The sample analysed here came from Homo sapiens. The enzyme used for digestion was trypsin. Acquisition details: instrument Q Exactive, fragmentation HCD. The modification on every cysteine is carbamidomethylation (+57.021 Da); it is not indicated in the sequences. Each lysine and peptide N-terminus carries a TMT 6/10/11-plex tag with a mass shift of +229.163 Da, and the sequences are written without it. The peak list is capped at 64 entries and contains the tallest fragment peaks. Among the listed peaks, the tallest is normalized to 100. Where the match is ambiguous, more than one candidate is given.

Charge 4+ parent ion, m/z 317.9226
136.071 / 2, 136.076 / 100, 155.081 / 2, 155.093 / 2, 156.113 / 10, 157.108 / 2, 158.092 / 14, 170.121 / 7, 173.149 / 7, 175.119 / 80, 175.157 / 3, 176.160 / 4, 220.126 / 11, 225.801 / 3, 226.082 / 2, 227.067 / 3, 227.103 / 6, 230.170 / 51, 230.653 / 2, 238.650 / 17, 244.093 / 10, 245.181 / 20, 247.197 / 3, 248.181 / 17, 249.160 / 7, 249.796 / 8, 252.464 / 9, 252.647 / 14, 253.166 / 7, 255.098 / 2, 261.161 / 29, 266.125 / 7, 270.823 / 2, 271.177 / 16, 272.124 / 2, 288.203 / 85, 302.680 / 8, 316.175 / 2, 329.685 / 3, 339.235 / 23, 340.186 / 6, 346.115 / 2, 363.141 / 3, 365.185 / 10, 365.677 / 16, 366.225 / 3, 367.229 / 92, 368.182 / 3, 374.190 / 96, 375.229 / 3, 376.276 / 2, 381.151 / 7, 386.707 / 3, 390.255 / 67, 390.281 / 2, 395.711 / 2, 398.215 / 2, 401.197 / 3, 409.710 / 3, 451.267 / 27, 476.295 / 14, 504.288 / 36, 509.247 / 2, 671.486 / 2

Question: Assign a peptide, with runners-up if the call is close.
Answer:
#1 HHQDAYIR: very strong

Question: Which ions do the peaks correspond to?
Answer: y(1) at 175.119, y(2) at 288.203, y(3) at 451.267, b(1) at 367.229, b(2) at 504.288, b(2)(2+) at 252.647, b(4)(2+) at 374.190, b(4)(3+) at 249.796, b(5)(2+) at 409.710, y(1)-H2O at 157.108, y(1)-NH3 at 158.092, y(2)-NH3 at 271.177, b(4)-H2O(2+) at 365.185, b(4)-NH3(2+) at 365.677, b(5)-NH3(2+) at 401.197, a(1) at 339.235, a(2) at 476.295, QD internal at 244.093, HQ internal at 266.125, HQD internal at 381.151, immonium Y at 136.076, tag ion at 230.170

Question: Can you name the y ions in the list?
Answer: y1, y2 and y3.

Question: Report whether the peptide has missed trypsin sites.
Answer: Missed cleavages: none.

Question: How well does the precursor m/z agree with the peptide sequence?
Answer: Calc. m/z 317.9229, error -0.9 ppm.

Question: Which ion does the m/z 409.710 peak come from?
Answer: The signal at m/z 409.710 corresponds to b(5)(2+), namely the first 5 residues (HHQDA), charge 2+.